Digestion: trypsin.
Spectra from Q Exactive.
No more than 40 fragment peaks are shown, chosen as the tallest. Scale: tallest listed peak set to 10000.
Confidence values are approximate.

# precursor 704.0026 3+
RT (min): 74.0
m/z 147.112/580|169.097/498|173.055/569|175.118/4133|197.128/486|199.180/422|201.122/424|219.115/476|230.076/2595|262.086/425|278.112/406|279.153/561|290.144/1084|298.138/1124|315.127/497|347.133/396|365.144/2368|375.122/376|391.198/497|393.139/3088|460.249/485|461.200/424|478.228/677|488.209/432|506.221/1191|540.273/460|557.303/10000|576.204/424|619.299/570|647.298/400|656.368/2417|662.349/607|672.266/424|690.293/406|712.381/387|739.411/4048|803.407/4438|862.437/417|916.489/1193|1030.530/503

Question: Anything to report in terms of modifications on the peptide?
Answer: Yes, this peptide has oxidation on M10 and oxidation on M13.

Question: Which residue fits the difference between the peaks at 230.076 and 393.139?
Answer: The gap amounts to 163.063; the matching residue is tyrosine (Y) at residue mass 163.063.

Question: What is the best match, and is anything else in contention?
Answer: DGGYLLGEQM(+15.99)NIM(+15.99)VPAVDR, 0.99

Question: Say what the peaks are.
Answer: 169.097 -> internal PA, 173.055 -> b_2, 175.118 -> y_1, 197.128 -> internal VP, 230.076 -> b_3, 262.086 -> internal M(+15.99)N, 278.112 -> internal GGY, 279.153 -> y_5++, 290.144 -> y_2, 315.127 -> internal GEQ, 365.144 -> a_4, 391.198 -> internal GGYL, 393.139 -> b_4, 460.249 -> y_4, 478.228 -> a_5, 488.209 -> b_5-H2O, 506.221 -> b_5, 540.273 -> y_5-NH3, 557.303 -> y_5, 656.368 -> y_6, 739.411 -> y_7-CH4SO, 803.407 -> y_7, 916.489 -> y_8, 1030.530 -> y_9

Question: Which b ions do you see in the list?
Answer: b2, b3, b4 and b5.